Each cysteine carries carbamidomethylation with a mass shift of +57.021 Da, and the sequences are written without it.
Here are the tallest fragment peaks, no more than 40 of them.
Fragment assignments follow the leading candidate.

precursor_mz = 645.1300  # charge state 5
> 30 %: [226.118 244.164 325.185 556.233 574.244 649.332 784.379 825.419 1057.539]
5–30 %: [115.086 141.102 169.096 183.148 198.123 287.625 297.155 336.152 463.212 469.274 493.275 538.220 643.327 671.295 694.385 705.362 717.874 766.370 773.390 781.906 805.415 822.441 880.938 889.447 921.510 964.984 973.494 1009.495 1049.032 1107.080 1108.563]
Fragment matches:
- 244.164: y2 +PK
- 469.274: y4 +PQ
- 694.385: y6 +PQ
- 822.441: y7 +Q
- 921.510: y8 +V
- 717.874: y12^2
- 781.906: y13^2 +Q
- 825.419: y14^2 +S
- 889.447: y15^2 +Q
- 973.494: y17^2 +PA
- 649.332: y17^3
- 1057.539: y19^2 +PA
- 705.362: y19^3
- 1107.080: y20^2 +V
- 574.244: b6
- 671.295: b7 +P
- 784.379: b8 +L
- 1009.495: b10 +PQ
- 1108.563: b11 +V
- 805.415: y7-17
- 773.390: y13-17^2
- 880.938: y15-17^2
- 964.984: y17-17^2
- 1049.032: y19-17^2
- 556.233: b6-18
- 766.370: b8-18
- 141.102: internal PA-28
- 169.096: internal PA
- 198.123: internal QP-28
- 226.118: internal QP
- 297.155: internal PAQ
- 325.185: internal PQV
- 493.275: internal PQVPA
Leading candidate: SPSSSQPLPQVPAPAQSQTQFHVQPQPQPK, probability 95%
Modified residues: none
Formula: C142H221N41O45
Calculated monoisotopic mass: 3220.6265 Da
Error: -4.0 ppm
Protein's organism: Homo sapiens
Neutral mass: 3220.614 Da

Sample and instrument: Species: Homo sapiens. Protease used: trypsin. Peptide fragmentation: HCD.